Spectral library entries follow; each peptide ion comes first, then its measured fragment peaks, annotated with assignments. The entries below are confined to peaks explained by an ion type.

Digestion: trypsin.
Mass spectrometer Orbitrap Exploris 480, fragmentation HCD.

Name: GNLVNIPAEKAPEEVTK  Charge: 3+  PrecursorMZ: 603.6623
129.102:1000 y1-H2O
130.086:41 y1-NH3
147.112:70 y1
155.045:34 b2-NH3
172.071:149 b2
285.155:58 b3
599.818:210 y11++
702.365:96 y6
713.384:35 y13++
762.913:53 y14++
773.401:40 y7
1030.539:41 y9
1198.627:135 y11
Confidence in the match: high, 99%

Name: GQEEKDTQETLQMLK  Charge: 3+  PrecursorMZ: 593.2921
129.102:865 y1-H2O
130.086:255 y1-NH3
147.112:452 y1
158.092:78 a2
169.060:751 b2-NH3
186.087:1000 b2
213.086:72 internal ET-H2O
231.097:64 internal ET
242.149:133 internal LQ
260.107:57 internal QM
260.196:283 y2
298.103:70 b3-NH3
315.130:83 b3
343.196:131 internal TLQ
373.192:88 internal LQM
391.236:355 y3
394.674:100 b7++
486.762:54 y8-H2O++
501.285:92 y4-H2O
502.214:73 internal EEKD
502.269:158 y4-NH3
519.294:323 y4
632.378:394 y5
667.852:223 y11++
687.291:78 b6
723.369:80 y12-H2O++
732.380:98 y12++
733.426:665 y6
770.335:60 b7-H2O
787.888:257 y13-H2O++
796.892:142 y13++
844.461:92 y7-H2O
862.467:598 y7
899.377:61 b8-NH3
916.396:84 b8
973.500:112 y8-NH3
990.523:101 y8
1091.575:163 y9
1189.574:85 y10-NH3
1206.600:221 y10
Confidence in the match: high, 99%